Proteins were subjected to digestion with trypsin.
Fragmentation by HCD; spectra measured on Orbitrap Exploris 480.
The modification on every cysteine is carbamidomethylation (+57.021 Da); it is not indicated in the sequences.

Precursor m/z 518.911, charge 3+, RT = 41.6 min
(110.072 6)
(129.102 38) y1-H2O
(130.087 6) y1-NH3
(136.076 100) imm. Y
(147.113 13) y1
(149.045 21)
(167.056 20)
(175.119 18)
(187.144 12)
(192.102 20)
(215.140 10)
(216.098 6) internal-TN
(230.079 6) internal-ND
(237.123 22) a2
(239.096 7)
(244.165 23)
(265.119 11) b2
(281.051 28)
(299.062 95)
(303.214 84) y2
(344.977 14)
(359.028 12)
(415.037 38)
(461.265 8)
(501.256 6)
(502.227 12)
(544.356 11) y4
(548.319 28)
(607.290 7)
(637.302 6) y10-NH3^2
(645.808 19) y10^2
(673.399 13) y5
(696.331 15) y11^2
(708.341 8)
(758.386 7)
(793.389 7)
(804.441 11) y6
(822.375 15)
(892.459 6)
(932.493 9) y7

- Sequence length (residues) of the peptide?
  12 amino acid residues.

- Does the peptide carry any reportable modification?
  No, nothing to report.

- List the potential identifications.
  * YTNDEQMELQRK	99%

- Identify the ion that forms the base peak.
  You are looking at imm. Y at m/z 136.076, which corresponds to the immonium ion of tyrosine.

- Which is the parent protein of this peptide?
  3-oxoacyl-[acyl-carrier-protein] (3-ketoacyl-acyl carrier protein reductase) (pRL110303, Q1M684, Rhizobium johnstonii), residues 221 to 232 (not unique: other genes encoding it, 15).